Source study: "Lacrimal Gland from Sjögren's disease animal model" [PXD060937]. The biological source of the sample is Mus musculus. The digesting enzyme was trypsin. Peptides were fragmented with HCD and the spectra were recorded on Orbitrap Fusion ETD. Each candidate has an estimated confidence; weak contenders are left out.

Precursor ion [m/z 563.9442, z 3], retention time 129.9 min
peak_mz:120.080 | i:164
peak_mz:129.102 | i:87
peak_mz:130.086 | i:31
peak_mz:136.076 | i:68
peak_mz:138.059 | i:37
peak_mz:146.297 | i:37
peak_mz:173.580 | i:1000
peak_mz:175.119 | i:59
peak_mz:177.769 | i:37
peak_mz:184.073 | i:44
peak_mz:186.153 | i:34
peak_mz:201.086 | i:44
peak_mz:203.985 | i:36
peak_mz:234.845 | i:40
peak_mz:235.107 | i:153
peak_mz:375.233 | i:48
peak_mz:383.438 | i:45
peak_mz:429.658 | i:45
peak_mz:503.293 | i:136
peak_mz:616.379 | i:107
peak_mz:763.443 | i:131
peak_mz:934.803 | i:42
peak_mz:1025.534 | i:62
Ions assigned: 175.119 = y(1) | 375.233 = y(3) | 503.293 = y(4) | 616.379 = y(5) | 763.443 = y(6) | 1025.534 = y(8) | 235.107 = a(2) | 120.080 = F immonium
Suggested sequence: DFLTGMC[Methylthio]LFLQSLR [strong, 90%]
PTMs: methylthio (MMTS) blocking on C7
Formula: C75H120N18O20S3
Precursor mass error: +1.1 ppm
Bonds covered: 6 of 13
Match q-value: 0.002
Source protein: Mannose-1-phosphate guanylyltransferase catalytic subunit beta (Gmppb, Q8BTZ7)
Position in protein: 224-237
Protein's organism: Mus musculus
Neutral mass: 1688.811 Da
Order taken from the database: D1-M6, C7-L8, S12-L13